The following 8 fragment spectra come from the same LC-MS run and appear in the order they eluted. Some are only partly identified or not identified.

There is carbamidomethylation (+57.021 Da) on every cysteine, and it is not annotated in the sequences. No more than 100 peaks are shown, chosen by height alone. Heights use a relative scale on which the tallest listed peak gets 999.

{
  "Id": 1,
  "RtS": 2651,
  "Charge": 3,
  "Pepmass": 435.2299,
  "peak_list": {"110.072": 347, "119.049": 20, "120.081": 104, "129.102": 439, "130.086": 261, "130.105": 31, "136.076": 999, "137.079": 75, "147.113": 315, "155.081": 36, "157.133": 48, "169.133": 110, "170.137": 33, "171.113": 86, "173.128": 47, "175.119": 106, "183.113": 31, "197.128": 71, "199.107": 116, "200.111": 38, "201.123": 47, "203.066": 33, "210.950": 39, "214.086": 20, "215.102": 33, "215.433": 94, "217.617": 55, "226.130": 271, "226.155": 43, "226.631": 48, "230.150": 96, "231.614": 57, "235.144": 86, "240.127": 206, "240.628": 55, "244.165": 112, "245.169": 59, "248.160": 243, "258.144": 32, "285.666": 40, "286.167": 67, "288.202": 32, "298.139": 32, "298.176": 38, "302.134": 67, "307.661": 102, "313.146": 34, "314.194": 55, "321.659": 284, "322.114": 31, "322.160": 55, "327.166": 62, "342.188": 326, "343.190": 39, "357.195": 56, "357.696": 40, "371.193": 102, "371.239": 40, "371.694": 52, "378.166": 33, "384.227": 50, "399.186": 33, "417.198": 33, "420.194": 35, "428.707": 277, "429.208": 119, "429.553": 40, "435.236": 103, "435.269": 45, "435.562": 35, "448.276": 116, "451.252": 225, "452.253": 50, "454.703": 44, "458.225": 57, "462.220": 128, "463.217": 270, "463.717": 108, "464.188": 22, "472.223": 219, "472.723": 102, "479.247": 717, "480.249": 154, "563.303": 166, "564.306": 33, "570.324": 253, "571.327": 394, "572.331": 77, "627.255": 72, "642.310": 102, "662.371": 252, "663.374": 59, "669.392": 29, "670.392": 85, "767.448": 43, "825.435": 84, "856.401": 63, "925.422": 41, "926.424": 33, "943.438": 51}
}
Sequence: no confident match

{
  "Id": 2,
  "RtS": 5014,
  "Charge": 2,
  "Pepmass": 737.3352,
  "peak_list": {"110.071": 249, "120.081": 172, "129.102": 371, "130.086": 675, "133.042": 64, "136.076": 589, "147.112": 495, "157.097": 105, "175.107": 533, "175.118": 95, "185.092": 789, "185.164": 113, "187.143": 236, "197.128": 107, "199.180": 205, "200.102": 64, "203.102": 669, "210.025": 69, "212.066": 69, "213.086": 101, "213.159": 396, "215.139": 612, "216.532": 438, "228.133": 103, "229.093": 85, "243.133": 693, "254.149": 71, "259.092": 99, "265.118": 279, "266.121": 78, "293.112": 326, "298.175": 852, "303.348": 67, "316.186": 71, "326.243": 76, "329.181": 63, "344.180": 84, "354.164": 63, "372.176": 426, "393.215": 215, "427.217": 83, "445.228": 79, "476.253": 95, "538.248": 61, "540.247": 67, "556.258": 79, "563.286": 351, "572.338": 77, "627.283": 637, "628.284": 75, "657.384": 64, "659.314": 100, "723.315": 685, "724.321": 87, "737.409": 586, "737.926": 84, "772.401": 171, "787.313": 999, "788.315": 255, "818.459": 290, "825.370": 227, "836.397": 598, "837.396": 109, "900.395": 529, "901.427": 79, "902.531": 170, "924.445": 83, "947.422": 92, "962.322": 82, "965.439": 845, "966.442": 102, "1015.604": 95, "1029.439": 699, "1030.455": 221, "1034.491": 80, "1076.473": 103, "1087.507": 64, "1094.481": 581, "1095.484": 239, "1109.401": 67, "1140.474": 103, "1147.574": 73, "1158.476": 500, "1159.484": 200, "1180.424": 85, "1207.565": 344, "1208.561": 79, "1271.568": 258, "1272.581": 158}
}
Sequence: TTLEELCAM[Dioxidation]M[Oxidation]VK
Estimated confidence: probable
Theoretical neutral mass: 1472.6561 Da
Peak identities:
  147.112 y1
  393.215 y3
  627.283 y5
  787.313 y6
  900.395 y7
  1029.439 y8
  1158.476 y9
  1271.568 y10
  203.102 b2
  316.186 b3
  445.228 b4
  129.102 y1-H2O
  130.086 y1-NH3
  563.286 y5-CH4SO
  723.315 y6-CH4SO
  836.397 y7-CH4SO
  965.439 y8-CH4SO
  1094.481 y9-CH4SO
  1140.474 y9-H2O
  1207.565 y10-CH4SO
  185.092 b2-H2O
  298.175 b3-H2O
  427.217 b4-H2O
  556.258 b5-H2O
  175.107 a2
  187.143 int(TL-CO)
  197.128 int(TL-H2O)
  215.139 int(TL)
  243.133 int(LE)
  259.092 int(EE)
  344.180 int(TLE)
  354.164 int(LEE-H2O)
  372.176 int(LEE)
  133.042 imm(C(cam))
  628.284 y5 iso1
  724.321 y6-CH4SO iso1
  788.315 y6 iso1
  837.396 y7-CH4SO iso1
  966.442 y8-CH4SO iso1
  1095.484 y9-CH4SO iso1
  1159.484 y9 iso1
  1208.561 y10-CH4SO iso1
  1272.581 y10 iso1

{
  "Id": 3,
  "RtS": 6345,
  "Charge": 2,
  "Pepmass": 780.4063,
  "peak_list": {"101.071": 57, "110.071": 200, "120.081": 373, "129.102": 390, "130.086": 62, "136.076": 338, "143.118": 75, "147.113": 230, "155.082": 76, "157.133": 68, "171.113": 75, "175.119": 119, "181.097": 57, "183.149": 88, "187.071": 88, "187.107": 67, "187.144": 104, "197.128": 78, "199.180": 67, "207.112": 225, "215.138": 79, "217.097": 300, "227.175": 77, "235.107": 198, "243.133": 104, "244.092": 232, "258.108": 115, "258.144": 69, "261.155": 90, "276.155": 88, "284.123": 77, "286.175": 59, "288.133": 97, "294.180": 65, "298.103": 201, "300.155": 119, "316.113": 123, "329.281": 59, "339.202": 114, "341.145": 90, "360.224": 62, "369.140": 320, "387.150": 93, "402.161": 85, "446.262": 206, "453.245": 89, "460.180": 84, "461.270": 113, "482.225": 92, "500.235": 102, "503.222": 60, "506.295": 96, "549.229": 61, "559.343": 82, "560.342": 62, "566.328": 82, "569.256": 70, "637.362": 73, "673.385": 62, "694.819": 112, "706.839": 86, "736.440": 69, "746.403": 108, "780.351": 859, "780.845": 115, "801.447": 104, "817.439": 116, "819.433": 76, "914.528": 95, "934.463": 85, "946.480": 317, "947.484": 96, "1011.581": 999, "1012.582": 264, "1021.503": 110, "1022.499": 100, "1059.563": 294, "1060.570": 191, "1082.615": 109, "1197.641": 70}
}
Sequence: EADALIEAGEVTVNK selected as M+1
Estimated confidence: probable
Competing matches: EADALIEAGEVSINK selected as M+1 [unlikely]
Theoretical neutral mass: 1557.7886 Da
Peak identities for the first candidate:
  147.113 y1
  261.155 y2
  360.224 y3
  461.270 y4
  746.403 y7
  817.439 y8
  946.480 y9
  1059.563 y10
  316.113 b3
  387.150 b4
  500.235 b5
  129.102 y1-H2O
  130.086 y1-NH3
  298.103 b3-H2O
  369.140 b4-H2O
  482.225 b5-H2O
  258.108 int(ADA)
  300.155 int(DAL)
  947.484 y9 iso1
  1060.570 y10 iso1

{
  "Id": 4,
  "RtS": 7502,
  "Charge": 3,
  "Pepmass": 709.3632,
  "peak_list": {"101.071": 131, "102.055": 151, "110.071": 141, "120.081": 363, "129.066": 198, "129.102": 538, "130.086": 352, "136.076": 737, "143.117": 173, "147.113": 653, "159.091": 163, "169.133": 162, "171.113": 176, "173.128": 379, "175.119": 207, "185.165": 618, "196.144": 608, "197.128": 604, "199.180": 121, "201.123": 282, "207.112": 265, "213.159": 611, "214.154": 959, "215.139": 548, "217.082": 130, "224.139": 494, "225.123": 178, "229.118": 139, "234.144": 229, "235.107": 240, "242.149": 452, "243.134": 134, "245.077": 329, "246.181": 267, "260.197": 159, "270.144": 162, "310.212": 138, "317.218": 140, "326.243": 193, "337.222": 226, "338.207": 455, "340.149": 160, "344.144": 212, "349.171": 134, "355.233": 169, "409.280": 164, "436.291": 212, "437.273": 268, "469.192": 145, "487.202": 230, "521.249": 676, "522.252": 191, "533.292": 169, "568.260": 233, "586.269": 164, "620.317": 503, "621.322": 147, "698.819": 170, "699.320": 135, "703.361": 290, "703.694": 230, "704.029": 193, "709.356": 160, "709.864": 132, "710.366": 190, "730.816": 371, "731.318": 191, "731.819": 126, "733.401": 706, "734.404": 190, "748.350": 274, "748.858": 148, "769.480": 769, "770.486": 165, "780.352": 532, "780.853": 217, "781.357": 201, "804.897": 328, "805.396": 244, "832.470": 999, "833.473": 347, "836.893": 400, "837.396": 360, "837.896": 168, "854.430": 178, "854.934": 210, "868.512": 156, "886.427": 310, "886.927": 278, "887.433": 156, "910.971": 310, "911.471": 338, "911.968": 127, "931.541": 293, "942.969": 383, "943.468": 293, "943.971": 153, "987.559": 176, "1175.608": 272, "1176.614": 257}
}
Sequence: QIIVIVSASNDM[Oxidation]GNISEAVK + a sodium ion in place of a proton (+21.982 Da) (site open)
Estimated confidence: possible
Peak identities:
  147.113 y1
  246.181 y2
  317.218 y3
  533.292 y5
  730.816 y14²⁺
  780.352 y15²⁺
  836.893 y16²⁺
  886.427 y17²⁺
  942.969 y18²⁺
  242.149 b2
  355.233 b3
  129.102 y1-H2O
  130.086 y1-NH3
  698.819 y14-CH4SO²⁺
  748.350 y15-CH4SO²⁺
  804.897 y16-CH4SO²⁺
  854.430 y17-CH4SO²⁺
  910.971 y18-CH4SO²⁺
  224.139 b2-H2O
  225.123 b2-NH3
  337.222 b3-H2O
  338.207 b3-NH3
  436.291 b4-H2O
  437.273 b4-NH3
  101.071 a1
  214.154 a2
  703.361 prec-H2O³⁺
  326.243 int(IIV)
  102.055 imm(E)
  699.320 y14-CH4SO²⁺ iso1
  703.694 prec-H2O³⁺ iso1
  704.029 prec-H2O³⁺ iso2
  731.318 y14²⁺ iso1
  731.819 y14²⁺ iso2
  748.858 y15-CH4SO²⁺ iso1
  780.853 y15²⁺ iso1
  781.357 y15²⁺ iso2
  805.396 y16-CH4SO²⁺ iso1
  837.396 y16²⁺ iso1
  837.896 y16²⁺ iso2
  854.934 y17-CH4SO²⁺ iso1
  886.927 y17²⁺ iso1
  887.433 y17²⁺ iso2
  911.471 y18-CH4SO²⁺ iso1
  911.968 y18-CH4SO²⁺ iso2
  943.468 y18²⁺ iso1
  943.971 y18²⁺ iso2

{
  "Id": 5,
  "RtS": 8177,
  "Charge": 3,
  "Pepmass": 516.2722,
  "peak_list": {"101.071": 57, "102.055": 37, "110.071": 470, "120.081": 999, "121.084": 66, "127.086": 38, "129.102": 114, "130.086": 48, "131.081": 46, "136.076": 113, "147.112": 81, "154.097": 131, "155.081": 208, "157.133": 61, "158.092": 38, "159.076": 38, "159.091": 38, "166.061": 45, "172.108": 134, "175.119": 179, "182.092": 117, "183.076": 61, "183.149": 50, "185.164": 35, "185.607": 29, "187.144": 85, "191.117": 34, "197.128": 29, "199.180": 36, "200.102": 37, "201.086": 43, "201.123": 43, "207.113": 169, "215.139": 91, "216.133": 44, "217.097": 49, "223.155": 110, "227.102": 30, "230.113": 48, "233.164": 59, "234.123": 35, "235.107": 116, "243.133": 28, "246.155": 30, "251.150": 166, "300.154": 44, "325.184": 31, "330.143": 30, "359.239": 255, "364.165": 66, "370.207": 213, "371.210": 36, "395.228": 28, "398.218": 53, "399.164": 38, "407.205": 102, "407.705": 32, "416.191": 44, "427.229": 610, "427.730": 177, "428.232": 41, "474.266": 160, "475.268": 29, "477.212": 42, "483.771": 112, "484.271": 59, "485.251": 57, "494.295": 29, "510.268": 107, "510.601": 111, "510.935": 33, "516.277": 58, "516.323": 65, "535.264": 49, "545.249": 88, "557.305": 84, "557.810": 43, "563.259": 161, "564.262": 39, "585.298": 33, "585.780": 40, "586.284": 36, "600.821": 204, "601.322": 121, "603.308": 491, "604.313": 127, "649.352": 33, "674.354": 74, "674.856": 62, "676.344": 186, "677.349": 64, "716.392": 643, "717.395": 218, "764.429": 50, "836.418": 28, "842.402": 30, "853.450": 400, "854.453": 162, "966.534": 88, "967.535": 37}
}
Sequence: unidentified

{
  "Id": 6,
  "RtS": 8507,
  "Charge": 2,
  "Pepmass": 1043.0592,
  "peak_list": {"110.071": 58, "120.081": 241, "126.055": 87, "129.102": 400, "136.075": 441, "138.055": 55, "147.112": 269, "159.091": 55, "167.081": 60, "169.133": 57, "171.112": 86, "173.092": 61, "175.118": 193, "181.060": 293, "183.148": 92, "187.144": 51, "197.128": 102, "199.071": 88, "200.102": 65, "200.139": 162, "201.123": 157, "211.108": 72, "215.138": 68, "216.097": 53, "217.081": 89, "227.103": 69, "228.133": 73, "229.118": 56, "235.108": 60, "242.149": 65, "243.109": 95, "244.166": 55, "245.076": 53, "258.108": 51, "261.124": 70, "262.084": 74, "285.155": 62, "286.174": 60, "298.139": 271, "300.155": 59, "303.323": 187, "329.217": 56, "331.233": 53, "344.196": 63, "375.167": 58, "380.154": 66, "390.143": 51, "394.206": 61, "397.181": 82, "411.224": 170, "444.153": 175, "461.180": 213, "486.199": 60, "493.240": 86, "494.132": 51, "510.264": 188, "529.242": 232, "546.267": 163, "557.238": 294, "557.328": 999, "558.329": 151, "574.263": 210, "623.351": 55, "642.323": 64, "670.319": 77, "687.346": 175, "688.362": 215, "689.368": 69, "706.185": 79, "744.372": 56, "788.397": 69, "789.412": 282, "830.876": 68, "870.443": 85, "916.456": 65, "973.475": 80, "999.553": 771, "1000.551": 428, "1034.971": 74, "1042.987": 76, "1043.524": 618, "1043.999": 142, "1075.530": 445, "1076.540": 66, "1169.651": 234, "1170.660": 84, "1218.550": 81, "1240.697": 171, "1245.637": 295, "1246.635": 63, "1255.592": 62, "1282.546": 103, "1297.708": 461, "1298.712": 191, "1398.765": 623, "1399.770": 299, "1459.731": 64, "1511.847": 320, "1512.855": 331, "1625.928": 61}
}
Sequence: AGANM[Oxidation]IITGAGLPLTMPE[Methyl]AVK
Estimated confidence: possible
Peak identities:
  147.112 y1
  557.328 y5
  688.362 y6
  789.412 y7
  999.553 y9
  1169.651 y11
  1240.697 y12
  1297.708 y13
  1398.765 y14
  1511.847 y15
  200.102 b3
  461.180 b5
  574.263 b6
  687.346 b7
  788.397 b8
  916.456 b10
  973.475 b11
  129.102 y1-H2O
  397.181 b5-CH4SO
  444.153 b5-NH3
  510.264 b6-CH4SO
  557.238 b6-NH3
  623.351 b7-CH4SO
  670.319 b7-NH3
  546.267 a6
  171.112 int(GL)
  187.144 int(IT-CO)
  197.128 int(IT-H2O)
  215.138 int(IT)
  242.149 int(AGL)
  243.109 int(GAN)
  261.124 int(M[Oxidation]I)
  262.084 int(NM[Oxidation])
  375.167 int(NM[Oxidation]I)
  390.143 int(GANM[Oxidation])
  411.224 int(PE[Methyl]AV)
  558.329 y5 iso1
  689.368 y6 iso1
  1000.551 y9 iso1
  1170.660 y11 iso1
  1298.712 y13 iso1
  1399.770 y14 iso1
  1512.855 y15 iso1

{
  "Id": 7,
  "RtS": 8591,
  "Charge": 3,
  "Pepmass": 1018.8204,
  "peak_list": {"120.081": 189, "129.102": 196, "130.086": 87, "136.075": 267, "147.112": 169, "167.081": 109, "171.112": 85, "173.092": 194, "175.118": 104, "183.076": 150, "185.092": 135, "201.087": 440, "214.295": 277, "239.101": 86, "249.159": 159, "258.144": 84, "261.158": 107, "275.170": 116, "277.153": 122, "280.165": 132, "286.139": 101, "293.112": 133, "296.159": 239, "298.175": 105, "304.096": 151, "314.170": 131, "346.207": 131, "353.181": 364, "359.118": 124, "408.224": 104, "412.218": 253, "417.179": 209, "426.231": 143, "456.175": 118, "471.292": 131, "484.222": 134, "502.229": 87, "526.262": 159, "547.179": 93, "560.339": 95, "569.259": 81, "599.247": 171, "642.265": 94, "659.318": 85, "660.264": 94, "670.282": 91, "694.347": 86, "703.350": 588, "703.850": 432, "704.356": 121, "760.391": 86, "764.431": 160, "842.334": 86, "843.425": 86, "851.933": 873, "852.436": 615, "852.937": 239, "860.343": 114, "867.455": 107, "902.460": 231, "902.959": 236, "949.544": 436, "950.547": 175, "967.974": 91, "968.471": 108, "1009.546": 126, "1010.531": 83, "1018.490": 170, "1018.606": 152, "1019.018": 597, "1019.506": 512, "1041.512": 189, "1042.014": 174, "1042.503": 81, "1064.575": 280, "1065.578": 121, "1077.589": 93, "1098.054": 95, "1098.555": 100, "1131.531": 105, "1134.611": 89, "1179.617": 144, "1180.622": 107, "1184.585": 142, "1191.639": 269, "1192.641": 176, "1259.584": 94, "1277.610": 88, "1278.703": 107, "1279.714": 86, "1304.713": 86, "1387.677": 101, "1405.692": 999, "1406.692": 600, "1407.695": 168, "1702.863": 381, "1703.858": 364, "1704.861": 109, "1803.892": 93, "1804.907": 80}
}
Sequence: EALGMDAGDIFMTP[Oxidation]ALPEDN[Deamidated]GKGFTLAQK
Estimated confidence: confident
Theoretical neutral mass: 3053.4362 Da
Peak identities:
  147.112 y1
  275.170 y2
  346.207 y3
  560.339 y5
  764.431 y7
  949.544 y9
  1064.575 y10
  1405.692 y13
  703.350 y13²⁺
  1702.863 y16
  851.933 y16²⁺
  1803.892 y17
  902.460 y17²⁺
  967.974 y18²⁺
  1041.512 y19²⁺
  1098.054 y20²⁺
  201.087 b2
  314.170 b3
  502.229 b5
  860.343 b9
  129.102 y1-H2O
  130.086 y1-NH3
  258.144 y2-NH3
  1387.677 y13-H2O
  694.347 y13-H2O²⁺
  843.425 y16-NH3²⁺
  183.076 b2-H2O
  296.159 b3-H2O
  353.181 b4-H2O
  484.222 b5-H2O
  599.247 b6-H2O
  670.282 b7-H2O
  842.334 b9-H2O
  173.092 a2
  171.112 int(LG)
  185.092 int(P[Oxidation]A)
  261.158 int(IF)
  286.139 int(GDI)
  298.175 int(P[Oxidation]AL)
  304.096 int(GMD)
  359.118 int(DAGD)
  417.179 int(LGMD)
  120.081 imm(F)
  703.850 y13²⁺ iso1
  704.356 y13²⁺ iso2
  852.436 y16²⁺ iso1
  852.937 y16²⁺ iso2
  902.959 y17²⁺ iso1
  950.547 y9 iso1
  968.471 y18²⁺ iso1
  1042.014 y19²⁺ iso1
  1065.578 y10 iso1
  1098.555 y20²⁺ iso1
  1406.692 y13 iso1
  1407.695 y13 iso2
  1703.858 y16 iso1
  1704.861 y16 iso2
  1804.907 y17 iso1

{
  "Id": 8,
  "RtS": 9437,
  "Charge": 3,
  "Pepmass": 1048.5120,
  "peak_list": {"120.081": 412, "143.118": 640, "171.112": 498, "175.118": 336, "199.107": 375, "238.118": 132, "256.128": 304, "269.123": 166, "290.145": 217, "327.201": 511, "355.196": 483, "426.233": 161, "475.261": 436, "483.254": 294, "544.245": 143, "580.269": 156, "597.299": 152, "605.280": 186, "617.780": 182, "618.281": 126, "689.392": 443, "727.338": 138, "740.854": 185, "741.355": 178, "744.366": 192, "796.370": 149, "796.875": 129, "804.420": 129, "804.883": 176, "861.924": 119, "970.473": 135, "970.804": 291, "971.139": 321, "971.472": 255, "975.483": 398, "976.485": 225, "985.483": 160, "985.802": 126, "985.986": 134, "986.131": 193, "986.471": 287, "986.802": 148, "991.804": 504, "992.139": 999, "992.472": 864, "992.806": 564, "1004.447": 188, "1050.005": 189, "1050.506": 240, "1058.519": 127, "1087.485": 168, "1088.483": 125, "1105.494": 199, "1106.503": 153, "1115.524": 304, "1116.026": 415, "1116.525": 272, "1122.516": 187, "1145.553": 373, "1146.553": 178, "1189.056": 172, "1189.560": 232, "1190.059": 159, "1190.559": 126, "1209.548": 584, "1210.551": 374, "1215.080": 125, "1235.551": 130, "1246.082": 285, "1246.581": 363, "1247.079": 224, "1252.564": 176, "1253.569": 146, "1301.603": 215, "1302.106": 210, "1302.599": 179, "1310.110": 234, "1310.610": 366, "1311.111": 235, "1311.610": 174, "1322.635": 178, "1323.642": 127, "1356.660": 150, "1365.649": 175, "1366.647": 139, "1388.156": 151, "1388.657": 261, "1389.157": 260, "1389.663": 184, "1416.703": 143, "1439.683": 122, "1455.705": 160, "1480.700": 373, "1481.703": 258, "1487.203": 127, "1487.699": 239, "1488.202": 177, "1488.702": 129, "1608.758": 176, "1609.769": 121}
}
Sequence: no confident match

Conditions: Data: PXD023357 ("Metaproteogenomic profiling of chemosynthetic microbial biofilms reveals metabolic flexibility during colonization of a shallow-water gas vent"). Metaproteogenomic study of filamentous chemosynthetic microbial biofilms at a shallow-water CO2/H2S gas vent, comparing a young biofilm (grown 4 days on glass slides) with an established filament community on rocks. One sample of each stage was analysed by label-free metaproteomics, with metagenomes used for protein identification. The sample: organism: microbial mat metagenome (Epsilon- and Gammaproteobacteria); material: filamentous microbial biofilm; setting: shallow-water marine gas vent, about 3 m depth; extract: total protein, Laemmli buffer and urea, in-gel trypsin digest; method: label-free nanoLC-MS/MS, C18, Q Exactive HF, data-dependent acquisition. Digestion enzyme: trypsin.